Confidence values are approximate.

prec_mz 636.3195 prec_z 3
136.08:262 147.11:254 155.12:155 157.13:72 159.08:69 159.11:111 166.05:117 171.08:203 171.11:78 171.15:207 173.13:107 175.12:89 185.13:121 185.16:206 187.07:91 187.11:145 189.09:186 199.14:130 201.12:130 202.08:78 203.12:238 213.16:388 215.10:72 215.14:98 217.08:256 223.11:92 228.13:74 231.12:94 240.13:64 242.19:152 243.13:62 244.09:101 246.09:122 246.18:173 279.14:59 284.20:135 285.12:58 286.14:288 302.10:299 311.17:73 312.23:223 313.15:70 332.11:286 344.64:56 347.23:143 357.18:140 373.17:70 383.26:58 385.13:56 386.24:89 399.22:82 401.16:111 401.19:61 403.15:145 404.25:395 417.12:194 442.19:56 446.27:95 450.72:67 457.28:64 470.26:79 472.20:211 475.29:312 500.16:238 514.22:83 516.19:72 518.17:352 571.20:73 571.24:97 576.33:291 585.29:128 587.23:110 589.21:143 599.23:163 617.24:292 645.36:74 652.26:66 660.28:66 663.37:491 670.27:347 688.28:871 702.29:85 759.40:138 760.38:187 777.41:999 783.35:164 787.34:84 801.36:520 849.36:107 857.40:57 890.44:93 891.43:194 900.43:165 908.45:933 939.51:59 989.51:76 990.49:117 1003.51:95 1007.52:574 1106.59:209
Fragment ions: y1 (147.11), y2 (246.18), y3 (347.23), y4 (404.25), y5 (475.29), y6 (576.33), y7 (663.37), y8 (777.41), y9 (908.45), y10 (1007.52), y11 (1106.59), b2 (217.08), b3 (332.11), b4 (403.15), b5 (518.17), b6 (617.24), b7 (688.28), b8 (801.36), b9 (900.43), y4-H2O (386.24), y5-H2O (457.28), y7-H2O (645.36), y8-H2O (759.40), y8-NH3 (760.38), y9-H2O (890.44), y9-NH3 (891.43), y10-H2O (989.51), y10-NH3 (990.49), b4-H2O (385.13), b5-H2O (500.16), b6-H2O (599.23), b7-H2O (670.27), b8-H2O (783.35), a2 (189.09), a7 (660.28), internal AI-CO (157.13), internal GT (159.08), internal VA (171.11), internal VV-CO (171.15), internal TV-CO (173.13), internal AI (185.13), internal IV-CO (185.16), internal DA (187.07), internal DV-CO (187.11), internal VV (199.14), internal TV (201.12), internal NS (202.08), internal VM-CO (203.12), internal IV (213.16), internal DV (215.10), internal VM (231.12), internal MN (246.09), internal VAI (284.20), internal ADV (286.14), internal DDA (302.10), internal IVV (312.23), internal ADVA (357.18), internal VAIV (383.26), internal DVAI (399.22), internal DDAD (417.12)
Peptide: TDDADVAIVVMNSTAGTVK - 99%
Formula: C79H135N21O31S
Calculated mass: 1905.9354 Da
Precursor mass error: +0.7 ppm
Matched intensity: 78%
Bonds covered: 17 of 18
From protein: Pyruvate flavodoxin/ferredoxin oxidoreductase domain protein (Cthe_2392, A3DI15)
Position in protein: 259-277
Precursor neutral mass: 1905.937 Da
Order not shown by the fragments: T1-D2

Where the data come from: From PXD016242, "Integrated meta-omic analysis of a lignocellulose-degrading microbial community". Experimental condition: organism: SEM1b microbial consortium (Ruminiclostridium thermocellum, Coprothermobacter proteolyticus, Methanothermobacter thermautotrophicus and others); material: cells from culture; medium: spruce cellulose medium; time: 18 h. Peptides were generated by digestion with trypsin. Run on Q Exactive, fragmented with HCD.